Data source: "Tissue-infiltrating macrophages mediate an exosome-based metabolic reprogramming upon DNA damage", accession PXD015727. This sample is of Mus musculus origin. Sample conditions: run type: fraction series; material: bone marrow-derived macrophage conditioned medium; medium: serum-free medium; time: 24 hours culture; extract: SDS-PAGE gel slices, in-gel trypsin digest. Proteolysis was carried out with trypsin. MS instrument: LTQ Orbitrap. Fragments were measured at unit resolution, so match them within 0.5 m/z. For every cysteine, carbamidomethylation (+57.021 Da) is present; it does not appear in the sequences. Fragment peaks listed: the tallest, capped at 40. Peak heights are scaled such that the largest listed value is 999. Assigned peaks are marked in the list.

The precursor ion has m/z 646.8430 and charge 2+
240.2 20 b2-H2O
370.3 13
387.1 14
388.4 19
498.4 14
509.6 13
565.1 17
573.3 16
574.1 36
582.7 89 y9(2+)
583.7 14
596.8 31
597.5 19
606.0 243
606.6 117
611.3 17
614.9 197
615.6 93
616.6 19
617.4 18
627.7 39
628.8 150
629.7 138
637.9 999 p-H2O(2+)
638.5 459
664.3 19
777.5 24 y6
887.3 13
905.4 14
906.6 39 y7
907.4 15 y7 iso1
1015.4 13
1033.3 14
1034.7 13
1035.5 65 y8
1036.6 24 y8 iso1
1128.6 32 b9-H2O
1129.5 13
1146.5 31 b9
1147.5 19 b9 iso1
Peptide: EKEELM(+15.99)EKLK
ID confidence: confident
Next best: none found
Monoisotopic mass: 1291.6694 Da | Explained intensity: 43% | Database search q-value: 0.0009 | Residues whose order the peaks leave open: L5-L9